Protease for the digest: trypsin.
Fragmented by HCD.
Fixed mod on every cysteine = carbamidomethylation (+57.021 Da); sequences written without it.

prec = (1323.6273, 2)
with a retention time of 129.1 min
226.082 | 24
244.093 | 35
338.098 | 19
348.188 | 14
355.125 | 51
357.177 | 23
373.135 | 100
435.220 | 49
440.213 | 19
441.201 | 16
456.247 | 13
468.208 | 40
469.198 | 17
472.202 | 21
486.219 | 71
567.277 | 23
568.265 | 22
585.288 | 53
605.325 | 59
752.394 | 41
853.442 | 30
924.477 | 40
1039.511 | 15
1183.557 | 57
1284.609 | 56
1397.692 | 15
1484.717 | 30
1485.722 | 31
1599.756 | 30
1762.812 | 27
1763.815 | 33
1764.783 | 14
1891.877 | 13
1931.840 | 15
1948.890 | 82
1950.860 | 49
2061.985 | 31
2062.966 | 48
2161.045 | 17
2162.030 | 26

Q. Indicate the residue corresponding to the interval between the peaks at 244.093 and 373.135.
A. Observed 129.042, residue mass 129.043, matched to glutamate (E).

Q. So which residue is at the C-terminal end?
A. Lysine, i.e. K.

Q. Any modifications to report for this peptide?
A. None.

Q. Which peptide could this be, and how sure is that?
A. ENEIVIGEYDSLTGSDATFGLSSNK
Probability: 99%

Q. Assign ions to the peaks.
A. 373.135 b3+; 1948.890 y19+; 486.219 b4+; 605.325 y6+; 1183.557 y12+; 1284.609 y13+; 585.288 b5+; 355.125 b3-H2O+; 435.220 y4+; 752.394 y7+; 468.208 b4-H2O+; 924.477 y9+; 244.093 b2+; 1763.815 y17+ isotope; 1485.722 y15+ isotope; 1484.717 y15+; 853.442 y8+; 1599.756 y16+; 1762.812 y17+; 226.082 b2-H2O+; 567.277 b5-H2O+; 357.177 internal-NEI; 568.265 b5-NH3+; 469.198 b4-NH3+; 2161.045 y21+; 1039.511 y10+; 1931.840 y19-NH3+; 1397.692 y14+; 348.188 y3+; 456.247 internal-NEIV

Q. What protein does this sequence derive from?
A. Ethanolamine utilization protein EutJ (AZI87_04310, A0A162GM30, Bdellovibrio bacteriovorus), residues 22 to 46 (shared; other genes: 2).

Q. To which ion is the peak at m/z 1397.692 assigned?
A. At m/z 1397.692 the ion is y14+, which denotes the last 14 residues (LTGSDATFGLSSNK), charge 1+.

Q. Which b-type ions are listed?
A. b2, b3, b4 and b5.

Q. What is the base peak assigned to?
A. The peak at m/z 373.135 is the ion b3+, which here means the first 3 residues (ENE), charge 1+.